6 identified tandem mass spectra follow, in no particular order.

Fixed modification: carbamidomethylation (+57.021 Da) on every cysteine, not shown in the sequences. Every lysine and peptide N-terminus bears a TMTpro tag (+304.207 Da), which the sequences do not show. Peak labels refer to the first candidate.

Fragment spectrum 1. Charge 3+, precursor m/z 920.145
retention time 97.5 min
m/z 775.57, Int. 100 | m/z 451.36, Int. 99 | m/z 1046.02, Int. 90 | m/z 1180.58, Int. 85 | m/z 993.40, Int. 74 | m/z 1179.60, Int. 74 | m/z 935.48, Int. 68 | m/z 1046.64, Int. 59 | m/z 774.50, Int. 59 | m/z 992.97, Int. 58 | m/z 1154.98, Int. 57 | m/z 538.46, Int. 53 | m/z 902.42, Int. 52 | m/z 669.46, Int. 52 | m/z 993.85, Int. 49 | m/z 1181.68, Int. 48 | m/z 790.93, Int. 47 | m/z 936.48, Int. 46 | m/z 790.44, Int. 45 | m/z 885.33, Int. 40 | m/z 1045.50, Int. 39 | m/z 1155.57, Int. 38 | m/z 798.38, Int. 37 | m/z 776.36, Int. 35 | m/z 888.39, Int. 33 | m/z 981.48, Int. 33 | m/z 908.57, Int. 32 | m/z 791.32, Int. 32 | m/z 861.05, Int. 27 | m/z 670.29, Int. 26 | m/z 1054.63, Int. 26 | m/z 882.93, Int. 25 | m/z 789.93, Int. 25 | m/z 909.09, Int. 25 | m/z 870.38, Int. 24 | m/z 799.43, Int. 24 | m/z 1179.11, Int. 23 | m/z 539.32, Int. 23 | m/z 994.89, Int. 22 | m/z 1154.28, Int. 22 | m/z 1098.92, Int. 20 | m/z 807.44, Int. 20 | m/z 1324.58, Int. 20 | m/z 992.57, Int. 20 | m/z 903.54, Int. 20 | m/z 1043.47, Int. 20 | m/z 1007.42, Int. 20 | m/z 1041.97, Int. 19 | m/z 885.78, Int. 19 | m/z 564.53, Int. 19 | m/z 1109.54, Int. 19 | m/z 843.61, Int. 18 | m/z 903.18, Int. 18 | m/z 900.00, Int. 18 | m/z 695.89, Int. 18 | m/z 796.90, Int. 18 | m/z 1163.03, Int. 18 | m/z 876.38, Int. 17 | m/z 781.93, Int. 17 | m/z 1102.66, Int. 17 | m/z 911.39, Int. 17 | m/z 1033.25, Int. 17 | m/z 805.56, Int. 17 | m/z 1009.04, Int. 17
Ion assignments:
451.36	y1
538.46	y2
669.46	y3
798.38	y4
1054.63	y6
790.44	y11^2+
992.97	y14^2+
775.57	b4
935.48	b5
1179.60	b7
796.90	b11^2+
981.48	b14^2+
1046.02	b15^2+
1154.98	b17^2+
539.32	y2 iso1
670.29	y3 iso1
799.43	y4 iso1
936.48	b5 iso1
Proposed peptide: VEELCPFPLDSLQQEMSK
Probability correct: 0.90
Modifications: only the fixed ones
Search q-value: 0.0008
Stretches of unproven order: V1-L4, P6-F7, P8-S11

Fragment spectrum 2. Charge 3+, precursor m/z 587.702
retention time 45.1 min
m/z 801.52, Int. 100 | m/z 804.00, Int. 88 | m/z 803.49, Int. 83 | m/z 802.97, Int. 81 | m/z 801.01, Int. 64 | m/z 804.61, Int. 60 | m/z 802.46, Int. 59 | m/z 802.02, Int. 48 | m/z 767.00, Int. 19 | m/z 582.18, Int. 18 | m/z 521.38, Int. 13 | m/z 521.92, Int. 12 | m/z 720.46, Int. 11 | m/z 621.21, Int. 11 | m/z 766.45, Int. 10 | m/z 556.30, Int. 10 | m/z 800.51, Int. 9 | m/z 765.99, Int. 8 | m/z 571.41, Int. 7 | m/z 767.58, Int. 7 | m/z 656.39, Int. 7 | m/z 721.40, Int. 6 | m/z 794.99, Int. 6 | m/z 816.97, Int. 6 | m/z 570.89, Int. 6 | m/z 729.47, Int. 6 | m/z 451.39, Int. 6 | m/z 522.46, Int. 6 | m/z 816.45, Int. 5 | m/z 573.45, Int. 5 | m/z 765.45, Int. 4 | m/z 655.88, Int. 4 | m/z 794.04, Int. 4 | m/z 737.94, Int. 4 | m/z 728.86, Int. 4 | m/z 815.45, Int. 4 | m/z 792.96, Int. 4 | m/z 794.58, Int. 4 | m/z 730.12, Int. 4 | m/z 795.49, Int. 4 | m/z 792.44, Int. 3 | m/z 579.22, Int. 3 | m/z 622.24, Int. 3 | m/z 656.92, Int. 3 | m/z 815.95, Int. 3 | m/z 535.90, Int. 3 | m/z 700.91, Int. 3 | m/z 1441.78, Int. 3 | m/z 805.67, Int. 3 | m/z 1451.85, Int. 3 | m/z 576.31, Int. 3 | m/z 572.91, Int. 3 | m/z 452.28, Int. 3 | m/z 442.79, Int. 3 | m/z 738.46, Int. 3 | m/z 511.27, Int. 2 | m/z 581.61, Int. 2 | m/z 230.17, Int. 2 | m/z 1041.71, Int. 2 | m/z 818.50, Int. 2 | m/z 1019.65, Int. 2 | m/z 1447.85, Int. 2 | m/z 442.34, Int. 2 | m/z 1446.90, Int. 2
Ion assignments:
451.39	y1
442.34	y2^2+
1041.71	y4
521.38	y4^2+
570.89	y5^2+
621.21	b3
720.46	b4
655.88	b7^2+
622.24	b3 iso1
721.40	b4 iso1
Proposed peptide: GCVVGTKK
Probability correct: 0.90
Modifications: only the fixed ones
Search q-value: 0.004
Stretches of unproven order: G1-V3, G5-T6

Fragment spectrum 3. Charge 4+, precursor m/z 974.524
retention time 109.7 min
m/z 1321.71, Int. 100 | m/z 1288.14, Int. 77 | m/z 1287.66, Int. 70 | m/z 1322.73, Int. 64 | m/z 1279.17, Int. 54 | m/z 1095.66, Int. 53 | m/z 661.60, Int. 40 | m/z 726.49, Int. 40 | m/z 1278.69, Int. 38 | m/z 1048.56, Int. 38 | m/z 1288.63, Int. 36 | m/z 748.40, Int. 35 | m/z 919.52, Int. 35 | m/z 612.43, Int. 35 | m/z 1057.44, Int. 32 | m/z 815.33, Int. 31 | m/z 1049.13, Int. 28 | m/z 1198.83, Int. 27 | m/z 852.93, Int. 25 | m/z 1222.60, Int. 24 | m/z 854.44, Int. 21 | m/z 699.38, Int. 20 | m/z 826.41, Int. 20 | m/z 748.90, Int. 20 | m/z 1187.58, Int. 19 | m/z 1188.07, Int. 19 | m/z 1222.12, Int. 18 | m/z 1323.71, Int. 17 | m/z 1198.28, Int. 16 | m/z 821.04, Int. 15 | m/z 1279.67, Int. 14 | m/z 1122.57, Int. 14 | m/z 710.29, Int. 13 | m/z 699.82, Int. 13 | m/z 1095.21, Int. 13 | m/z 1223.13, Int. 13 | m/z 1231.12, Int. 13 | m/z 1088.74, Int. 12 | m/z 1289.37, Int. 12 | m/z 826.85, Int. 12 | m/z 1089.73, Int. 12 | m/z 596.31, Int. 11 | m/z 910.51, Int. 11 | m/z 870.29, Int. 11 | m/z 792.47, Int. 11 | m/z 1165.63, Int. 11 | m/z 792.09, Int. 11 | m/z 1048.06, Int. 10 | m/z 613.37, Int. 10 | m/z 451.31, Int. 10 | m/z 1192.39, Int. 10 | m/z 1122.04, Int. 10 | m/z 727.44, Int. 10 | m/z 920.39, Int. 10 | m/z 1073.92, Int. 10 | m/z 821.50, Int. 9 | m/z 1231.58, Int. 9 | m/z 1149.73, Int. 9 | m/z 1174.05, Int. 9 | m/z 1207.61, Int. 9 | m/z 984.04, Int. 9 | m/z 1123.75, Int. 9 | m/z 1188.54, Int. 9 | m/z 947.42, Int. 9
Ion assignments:
612.43	y5
726.49	y6
854.44	y7
1095.66	y9
1321.71	y11
661.60	y11^2+
870.29	b11^2+
919.52	b12^2+
984.04	b13^2+
1048.56	b14^2+
1122.04	b15^2+
1187.58	b16^2+
1231.12	b17^2+
1288.14	b18^2+
1278.69	b18-H2O^2+
826.85	y14^2+ or b10^2+
613.37	y5 iso1
727.44	y6 iso1
1322.73	y11 iso1
Proposed peptide: KLDLDNSGSLSVEEFMSLPELQQNPLVQR
Probability correct: 0.99
Modifications: only the fixed ones
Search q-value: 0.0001
Stretches of unproven order: K1-S11, P19-E20, L21-Q22, P25-R29

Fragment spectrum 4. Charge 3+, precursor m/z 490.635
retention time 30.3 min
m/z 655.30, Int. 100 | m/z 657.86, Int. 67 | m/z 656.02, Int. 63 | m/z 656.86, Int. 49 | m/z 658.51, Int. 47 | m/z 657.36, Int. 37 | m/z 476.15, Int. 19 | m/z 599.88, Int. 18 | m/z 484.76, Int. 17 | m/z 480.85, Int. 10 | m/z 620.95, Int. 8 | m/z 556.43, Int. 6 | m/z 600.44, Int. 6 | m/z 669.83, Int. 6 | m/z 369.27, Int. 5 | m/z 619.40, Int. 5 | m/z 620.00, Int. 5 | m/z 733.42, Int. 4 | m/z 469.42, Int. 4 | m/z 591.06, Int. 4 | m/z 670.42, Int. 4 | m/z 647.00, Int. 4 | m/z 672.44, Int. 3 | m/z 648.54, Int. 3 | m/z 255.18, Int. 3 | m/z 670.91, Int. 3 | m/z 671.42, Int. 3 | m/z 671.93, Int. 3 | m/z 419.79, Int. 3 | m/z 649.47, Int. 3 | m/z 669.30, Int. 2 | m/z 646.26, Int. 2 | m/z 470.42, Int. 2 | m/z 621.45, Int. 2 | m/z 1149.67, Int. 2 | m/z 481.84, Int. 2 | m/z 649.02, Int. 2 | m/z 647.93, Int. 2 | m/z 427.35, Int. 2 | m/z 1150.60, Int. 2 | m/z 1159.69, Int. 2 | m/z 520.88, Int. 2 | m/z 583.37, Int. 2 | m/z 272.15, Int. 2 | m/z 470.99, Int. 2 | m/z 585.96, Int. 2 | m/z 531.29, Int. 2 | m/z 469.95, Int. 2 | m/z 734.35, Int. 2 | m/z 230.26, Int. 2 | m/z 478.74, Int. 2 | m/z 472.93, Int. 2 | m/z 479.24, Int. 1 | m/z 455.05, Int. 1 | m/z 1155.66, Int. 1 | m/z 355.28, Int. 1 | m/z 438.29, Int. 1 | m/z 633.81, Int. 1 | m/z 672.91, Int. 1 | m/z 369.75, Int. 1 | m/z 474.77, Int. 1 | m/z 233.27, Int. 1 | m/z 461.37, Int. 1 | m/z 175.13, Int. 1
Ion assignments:
733.42	y7
369.27	b1^2+
419.79	b2^2+
556.43	b5^2+
599.88	b6^2+
648.54	b7^2+
255.18	y2-NH3
484.76	parent-H2O^3+
734.35	y7 iso1
Proposed peptide: KTTTASPR
Probability correct: 0.90
Modifications: only the fixed ones
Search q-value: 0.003
Stretches of unproven order: T3-A5

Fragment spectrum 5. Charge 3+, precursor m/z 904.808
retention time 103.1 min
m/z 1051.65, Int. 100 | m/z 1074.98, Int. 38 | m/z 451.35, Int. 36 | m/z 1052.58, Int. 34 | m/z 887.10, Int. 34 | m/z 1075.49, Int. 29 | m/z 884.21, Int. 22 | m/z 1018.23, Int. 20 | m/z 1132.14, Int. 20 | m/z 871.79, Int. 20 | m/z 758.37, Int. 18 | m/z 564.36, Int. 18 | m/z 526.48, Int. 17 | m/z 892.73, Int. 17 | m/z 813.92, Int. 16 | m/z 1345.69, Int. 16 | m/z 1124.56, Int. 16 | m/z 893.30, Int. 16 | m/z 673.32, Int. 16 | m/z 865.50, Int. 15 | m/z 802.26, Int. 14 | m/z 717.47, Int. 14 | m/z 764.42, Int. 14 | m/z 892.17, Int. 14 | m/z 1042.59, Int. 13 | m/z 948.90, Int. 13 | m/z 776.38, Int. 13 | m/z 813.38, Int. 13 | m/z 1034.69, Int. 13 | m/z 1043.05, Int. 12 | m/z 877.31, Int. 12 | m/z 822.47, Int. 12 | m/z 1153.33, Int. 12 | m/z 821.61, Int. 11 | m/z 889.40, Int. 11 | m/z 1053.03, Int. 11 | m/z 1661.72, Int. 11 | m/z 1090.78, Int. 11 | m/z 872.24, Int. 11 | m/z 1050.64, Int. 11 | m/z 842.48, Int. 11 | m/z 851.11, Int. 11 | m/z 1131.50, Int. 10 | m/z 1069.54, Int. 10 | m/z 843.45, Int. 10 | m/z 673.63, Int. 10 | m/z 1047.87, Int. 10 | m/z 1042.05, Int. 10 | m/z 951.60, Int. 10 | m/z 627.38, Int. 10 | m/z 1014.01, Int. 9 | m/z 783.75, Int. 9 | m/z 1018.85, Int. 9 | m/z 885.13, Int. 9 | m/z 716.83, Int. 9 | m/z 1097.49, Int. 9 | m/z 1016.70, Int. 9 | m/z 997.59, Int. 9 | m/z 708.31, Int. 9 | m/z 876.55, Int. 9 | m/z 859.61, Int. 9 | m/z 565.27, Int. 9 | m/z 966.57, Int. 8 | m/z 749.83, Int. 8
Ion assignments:
451.35	y1
564.36	y2
1051.65	y6
1069.54	b7
1345.69	b9
673.32	b9^2+
716.83	b10^2+
1661.72	b12
1075.49	b16^2+
1034.69	y6-NH3
758.37	y10^2+ or b11-H2O^2+
822.47	y11^2+ or b12-H2O^2+
1131.50	b17^2+ or y17^2+
1052.58	y6 iso1
Proposed peptide: FLSGSWSEFSTQPENFLK
Probability correct: 0.99
Modifications: only the fixed ones
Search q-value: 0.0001
Stretches of unproven order: F1-S7, E8-F9, T11-Q12, P13-F16

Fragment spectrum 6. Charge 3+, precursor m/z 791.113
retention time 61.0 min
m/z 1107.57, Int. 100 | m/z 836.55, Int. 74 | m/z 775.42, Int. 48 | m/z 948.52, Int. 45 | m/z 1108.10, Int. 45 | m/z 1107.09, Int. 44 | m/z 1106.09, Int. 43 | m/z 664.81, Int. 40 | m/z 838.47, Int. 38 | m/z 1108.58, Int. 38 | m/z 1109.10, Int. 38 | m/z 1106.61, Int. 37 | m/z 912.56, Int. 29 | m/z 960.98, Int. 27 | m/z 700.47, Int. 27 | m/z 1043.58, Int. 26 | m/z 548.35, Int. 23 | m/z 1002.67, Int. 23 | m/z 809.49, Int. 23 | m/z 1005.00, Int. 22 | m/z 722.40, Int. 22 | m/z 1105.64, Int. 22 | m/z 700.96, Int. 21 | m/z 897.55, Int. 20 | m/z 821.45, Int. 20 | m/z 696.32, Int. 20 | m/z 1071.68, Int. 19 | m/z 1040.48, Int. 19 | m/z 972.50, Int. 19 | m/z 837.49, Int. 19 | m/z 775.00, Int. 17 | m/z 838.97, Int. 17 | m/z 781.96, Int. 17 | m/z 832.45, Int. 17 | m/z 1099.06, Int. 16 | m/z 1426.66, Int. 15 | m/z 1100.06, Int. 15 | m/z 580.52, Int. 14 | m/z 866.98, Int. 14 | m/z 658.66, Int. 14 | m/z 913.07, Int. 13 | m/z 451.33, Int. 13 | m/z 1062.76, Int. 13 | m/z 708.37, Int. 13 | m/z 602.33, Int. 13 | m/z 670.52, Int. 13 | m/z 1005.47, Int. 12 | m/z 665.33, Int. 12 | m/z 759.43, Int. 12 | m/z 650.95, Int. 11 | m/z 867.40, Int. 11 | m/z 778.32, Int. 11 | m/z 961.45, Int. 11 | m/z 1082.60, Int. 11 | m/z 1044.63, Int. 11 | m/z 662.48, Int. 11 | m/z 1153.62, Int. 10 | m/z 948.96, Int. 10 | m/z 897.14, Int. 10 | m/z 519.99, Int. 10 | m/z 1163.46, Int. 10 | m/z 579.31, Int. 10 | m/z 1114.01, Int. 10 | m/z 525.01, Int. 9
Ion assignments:
451.33	y1
579.31	y2
708.37	y3
809.49	y4
972.50	y5
1043.58	y6
838.47	y9^2+
696.32	b3
664.81	b6^2+
700.47	b7^2+
781.96	b8^2+
832.45	b9^2+
897.14	b10^2+
961.45	b11^2+
1044.63	y6 iso1
Proposed peptide: FEDKTVAYTEQK
Probability correct: 0.99
Modifications: only the fixed ones
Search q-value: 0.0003
Stretches of unproven order: F1-D3, K4-V6

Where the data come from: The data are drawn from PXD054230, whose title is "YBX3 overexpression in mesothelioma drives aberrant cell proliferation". The sample was obtained from Homo sapiens. OOPS (AGPC phase partition) interfaces and inputs solubilised in RapiGest, reduced, alkylated, trypsin digested, TMTpro labelled, high-pH reverse-phase fractionated; nano-LC C18 on Orbitrap Eclipse, DDA with TMT MS2/MS3. Proteins were cut into peptides with trypsin. Peptides were fragmented with CID. Fragment tolerance: 0.5 m/z.